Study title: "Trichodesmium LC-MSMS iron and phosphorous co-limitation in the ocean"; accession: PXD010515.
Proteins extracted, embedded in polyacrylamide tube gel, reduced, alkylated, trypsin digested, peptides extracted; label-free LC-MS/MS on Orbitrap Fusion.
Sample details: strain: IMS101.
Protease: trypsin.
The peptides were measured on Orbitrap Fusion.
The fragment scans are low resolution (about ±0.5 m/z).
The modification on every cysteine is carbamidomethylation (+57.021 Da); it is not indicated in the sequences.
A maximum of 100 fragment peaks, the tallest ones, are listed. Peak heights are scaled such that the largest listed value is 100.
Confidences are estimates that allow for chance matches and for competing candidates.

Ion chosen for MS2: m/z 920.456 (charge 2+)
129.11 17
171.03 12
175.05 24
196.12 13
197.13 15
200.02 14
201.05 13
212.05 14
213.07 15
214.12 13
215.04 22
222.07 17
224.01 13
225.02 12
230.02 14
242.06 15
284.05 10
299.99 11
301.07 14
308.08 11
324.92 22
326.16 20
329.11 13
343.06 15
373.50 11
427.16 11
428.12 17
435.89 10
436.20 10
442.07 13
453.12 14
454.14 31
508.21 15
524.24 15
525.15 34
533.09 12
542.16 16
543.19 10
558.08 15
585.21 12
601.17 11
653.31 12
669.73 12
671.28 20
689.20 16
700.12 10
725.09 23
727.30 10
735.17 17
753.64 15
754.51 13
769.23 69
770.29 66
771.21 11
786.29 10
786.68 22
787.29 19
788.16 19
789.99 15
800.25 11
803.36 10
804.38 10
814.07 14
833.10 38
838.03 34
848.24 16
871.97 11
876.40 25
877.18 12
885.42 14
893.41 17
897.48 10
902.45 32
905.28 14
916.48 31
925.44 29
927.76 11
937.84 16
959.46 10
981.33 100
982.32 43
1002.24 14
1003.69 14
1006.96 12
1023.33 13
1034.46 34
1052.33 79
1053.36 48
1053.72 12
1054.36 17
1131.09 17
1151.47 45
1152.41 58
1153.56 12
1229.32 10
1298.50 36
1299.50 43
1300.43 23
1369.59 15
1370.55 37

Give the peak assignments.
[(175.05, "y1"), (224.01, "b2-H2O"), (242.06, "b2"), (343.06, "b3"), (453.12, "b4-H2O"), (454.14, "b4-NH3"), (508.21, "y4"), (524.24, "b5-H2O"), (525.15, "b5-NH3"), (542.16, "b5"), (671.28, "b6-H2O"), (689.20, "b6"), (769.23, "y6"), (981.33, "y8"), (982.32, "y8 isotope"), (1052.33, "y9"), (1053.36, "y9 isotope"), (1151.47, "y10"), (1298.50, "y11"), (1369.59, "y12")]

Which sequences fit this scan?
QLTQAFVAPDFNGFER (0.99)

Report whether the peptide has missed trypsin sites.
Zero missed sites.

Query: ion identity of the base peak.
m/z 981.33 = y8; the last 8 residues (PDFNGFER), charge 1+.

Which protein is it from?
2,3-bisphosphoglycerate-independent phosphoglycerate mutase (gpmI, Q117D6), residues 264 to 279.

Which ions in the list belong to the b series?
b2, b3, b5 and b6.